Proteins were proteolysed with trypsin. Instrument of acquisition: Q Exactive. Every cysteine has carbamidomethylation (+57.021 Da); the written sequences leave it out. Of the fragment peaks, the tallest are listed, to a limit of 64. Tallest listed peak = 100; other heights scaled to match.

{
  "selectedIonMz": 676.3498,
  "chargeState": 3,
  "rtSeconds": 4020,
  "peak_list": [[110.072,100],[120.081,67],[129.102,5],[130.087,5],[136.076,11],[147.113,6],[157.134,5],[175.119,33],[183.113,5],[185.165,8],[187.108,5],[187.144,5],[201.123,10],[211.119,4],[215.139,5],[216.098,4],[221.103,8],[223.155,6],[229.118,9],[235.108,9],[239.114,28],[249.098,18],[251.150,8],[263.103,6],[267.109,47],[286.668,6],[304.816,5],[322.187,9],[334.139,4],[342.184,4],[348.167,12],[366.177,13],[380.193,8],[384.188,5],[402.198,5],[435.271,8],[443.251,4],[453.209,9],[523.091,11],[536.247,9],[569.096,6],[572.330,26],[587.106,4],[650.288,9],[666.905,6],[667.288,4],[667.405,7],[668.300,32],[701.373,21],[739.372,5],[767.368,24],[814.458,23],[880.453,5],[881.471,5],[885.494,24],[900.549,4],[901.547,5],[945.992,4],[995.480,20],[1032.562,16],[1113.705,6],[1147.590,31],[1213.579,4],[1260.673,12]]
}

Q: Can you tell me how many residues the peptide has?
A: Number of residues: 17.

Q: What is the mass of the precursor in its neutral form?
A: Subtract 1.00728 from the m/z and multiply the result by 3: 2026.028 Da.

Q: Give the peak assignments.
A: y1 +R at 175.119 | y2 +F at 322.187 | y3 +L at 435.271 | y4 +H at 572.330 | y4++ at 286.668 | y5 +E at 701.373 | y6 +I at 814.458 | y7 +A at 885.494 | y7++ at 443.251 | y8 +F at 1032.562 | y9 +D at 1147.590 | y10 +L at 1260.673 | b2 +HE at 267.109 | b3 +V at 366.177 | b4 +S at 453.209 | b6 +TN at 668.300 | b7 +V at 767.368 | b7++ at 384.188 | b8 +L at 880.453 | b9 +D at 995.480 | b11 +FA at 1213.579 | y5-H2O++ at 342.184 | b2-H2O at 249.098 | b3-H2O at 348.167 | b5-H2O at 536.247 | b6-H2O at 650.288 | a2 at 239.114 | a7 at 739.372 | int. VS at 187.108 | int. EV-CO at 201.123 | int. TN at 216.098 | int. HL-CO at 223.155 | int. EV at 229.118 | int. DF-CO at 235.108 | int. HL at 251.150 | int. DF at 263.103 | int. DFA at 334.139 | int. IEH at 380.193 | int. VSTN at 402.198 | Imm-H at 110.072 | Imm-F at 120.081

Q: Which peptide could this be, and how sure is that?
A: HEVSTNVLDFAIEHLFR (confident)

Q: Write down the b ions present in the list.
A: b2, b3, b4, b6, b7, b8, b9 and b11.